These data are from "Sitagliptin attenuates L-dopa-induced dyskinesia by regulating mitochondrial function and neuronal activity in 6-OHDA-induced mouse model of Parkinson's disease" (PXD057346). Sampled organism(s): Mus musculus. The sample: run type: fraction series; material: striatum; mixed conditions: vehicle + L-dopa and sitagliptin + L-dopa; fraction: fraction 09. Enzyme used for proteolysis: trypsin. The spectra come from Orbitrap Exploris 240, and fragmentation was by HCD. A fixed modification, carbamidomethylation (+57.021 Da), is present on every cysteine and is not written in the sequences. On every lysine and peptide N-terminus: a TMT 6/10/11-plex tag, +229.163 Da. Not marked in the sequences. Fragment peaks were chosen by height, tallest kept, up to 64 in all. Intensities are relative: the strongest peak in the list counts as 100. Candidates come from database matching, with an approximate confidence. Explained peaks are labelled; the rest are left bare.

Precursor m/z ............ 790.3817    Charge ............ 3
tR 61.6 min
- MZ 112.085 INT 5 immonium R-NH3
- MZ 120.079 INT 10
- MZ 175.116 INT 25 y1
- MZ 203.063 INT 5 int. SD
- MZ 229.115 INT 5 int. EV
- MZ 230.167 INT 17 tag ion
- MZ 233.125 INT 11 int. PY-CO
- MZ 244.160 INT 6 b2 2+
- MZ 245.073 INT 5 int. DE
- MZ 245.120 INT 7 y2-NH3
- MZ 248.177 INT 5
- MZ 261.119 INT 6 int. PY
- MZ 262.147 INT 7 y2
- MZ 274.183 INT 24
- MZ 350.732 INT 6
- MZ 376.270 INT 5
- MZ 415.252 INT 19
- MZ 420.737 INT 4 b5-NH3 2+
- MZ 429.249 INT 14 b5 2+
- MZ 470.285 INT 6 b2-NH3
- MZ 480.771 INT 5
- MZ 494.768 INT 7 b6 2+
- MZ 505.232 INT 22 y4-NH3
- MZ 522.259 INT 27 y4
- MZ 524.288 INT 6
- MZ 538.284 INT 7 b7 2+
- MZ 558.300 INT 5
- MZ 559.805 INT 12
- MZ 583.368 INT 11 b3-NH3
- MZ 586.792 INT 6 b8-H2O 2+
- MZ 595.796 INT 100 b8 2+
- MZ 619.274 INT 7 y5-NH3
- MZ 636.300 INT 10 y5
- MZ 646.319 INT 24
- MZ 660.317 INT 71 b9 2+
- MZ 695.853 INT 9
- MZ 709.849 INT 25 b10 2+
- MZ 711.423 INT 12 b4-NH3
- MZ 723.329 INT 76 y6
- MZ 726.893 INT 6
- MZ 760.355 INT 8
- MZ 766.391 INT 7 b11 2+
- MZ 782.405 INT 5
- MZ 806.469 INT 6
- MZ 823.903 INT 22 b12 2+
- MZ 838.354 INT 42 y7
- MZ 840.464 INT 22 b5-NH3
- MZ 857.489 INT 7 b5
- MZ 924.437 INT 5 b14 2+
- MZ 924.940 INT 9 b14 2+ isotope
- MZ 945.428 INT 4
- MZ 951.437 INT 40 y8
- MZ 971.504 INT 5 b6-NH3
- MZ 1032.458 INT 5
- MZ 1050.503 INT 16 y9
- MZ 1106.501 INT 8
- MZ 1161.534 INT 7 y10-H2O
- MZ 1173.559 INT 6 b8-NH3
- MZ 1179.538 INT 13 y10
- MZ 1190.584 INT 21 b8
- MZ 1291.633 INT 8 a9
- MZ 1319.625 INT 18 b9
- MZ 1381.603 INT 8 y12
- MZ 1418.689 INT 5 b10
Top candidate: TRIQEMSDEVLDSNPYSR
Estimated probability: 99%
Mods: only the fixed ones; Theoretical neutral mass: 2368.1532 Da; Precursor error: -12.6 ppm; Cleavages seen: 13 of 17; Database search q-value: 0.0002; Protein match: Ubiquitin-like modifier-activating enzyme 5 (Uba5, Q8VE47); Location: 36-53; Observed mass: 2368.123 Da; Residues the ladder does not order: T1-R2, I3-E5, P15-Y16